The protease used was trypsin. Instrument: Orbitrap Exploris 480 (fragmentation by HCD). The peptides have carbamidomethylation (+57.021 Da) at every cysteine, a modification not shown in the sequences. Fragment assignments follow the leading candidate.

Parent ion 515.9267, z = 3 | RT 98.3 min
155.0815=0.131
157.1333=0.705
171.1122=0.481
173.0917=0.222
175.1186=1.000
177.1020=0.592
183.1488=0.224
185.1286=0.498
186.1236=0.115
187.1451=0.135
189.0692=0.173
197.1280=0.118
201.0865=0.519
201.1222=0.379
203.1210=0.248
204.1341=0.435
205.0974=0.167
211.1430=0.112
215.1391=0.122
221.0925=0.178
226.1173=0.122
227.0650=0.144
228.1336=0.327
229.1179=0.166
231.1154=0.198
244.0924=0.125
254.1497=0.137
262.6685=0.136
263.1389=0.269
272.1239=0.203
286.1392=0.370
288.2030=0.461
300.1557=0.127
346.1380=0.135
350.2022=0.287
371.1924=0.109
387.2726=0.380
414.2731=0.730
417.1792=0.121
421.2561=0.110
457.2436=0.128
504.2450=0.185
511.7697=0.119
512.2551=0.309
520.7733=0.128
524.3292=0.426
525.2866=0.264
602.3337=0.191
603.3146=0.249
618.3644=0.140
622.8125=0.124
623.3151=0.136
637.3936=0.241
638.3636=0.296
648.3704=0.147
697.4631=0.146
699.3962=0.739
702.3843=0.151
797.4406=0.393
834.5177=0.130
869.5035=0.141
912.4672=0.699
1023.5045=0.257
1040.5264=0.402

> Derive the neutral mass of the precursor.
That works out to 1544.758 Da: (m/z − 1.00728) × 3.

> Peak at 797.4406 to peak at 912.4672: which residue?
A difference of 115.0266 is observed; it matches aspartate (D), residue mass 115.0269.

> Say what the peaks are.
* 175.1186 = y1
* 288.2030 = y2
* 387.2726 = y3
* 524.3292 = y4
* 262.6685 = y4^2
* 797.4406 = y6
* 912.4672 = y7
* 1040.5264 = y8
* 520.7733 = y8^2
* 622.8125 = y10^2
* 171.1122 = b2
* 1023.5045 = y8-17
* 511.7697 = y8-18^2
* 512.2551 = y8-17^2
* 623.3151 = y10^2 13C

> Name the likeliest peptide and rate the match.
GIMGFQDCLHVLR
P(correct): 99%